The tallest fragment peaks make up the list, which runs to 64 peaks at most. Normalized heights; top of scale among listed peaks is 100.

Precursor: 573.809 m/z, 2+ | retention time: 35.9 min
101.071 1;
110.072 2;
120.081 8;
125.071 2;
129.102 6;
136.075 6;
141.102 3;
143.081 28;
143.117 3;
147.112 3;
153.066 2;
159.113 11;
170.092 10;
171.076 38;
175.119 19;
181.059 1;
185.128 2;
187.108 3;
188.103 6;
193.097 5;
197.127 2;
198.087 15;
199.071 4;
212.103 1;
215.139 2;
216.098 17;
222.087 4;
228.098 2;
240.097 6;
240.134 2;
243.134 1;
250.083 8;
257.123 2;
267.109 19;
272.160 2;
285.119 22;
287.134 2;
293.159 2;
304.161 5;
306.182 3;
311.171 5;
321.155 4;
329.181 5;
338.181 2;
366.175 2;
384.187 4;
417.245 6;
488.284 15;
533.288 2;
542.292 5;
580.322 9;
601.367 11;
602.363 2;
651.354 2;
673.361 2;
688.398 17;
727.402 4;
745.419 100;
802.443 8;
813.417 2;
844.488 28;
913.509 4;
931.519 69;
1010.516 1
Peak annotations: 175.12 y1 | 688.40 y6 | 745.42 y7 | 844.49 y8 | 931.52 y9 | 216.10 b2 | 727.40 y7-H2O | 913.51 y9-H2O | 198.09 b2-H2O | 285.12 b3-H2O | 384.19 b4-H2O | 188.10 a2 | 159.11 int SV-CO | 185.13 int LA | 187.11 int SV | 197.13 int TL-H2O | 215.14 int TL | 272.16 int GTL
Match: (+57.02)-GTSVGTLAIDR
ID confidence: leaning
Measured neutral mass: 1145.603 Da

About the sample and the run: The proteins were cleaved with trypsin. The instrument was Q Exactive, and the fragmentation method was HCD.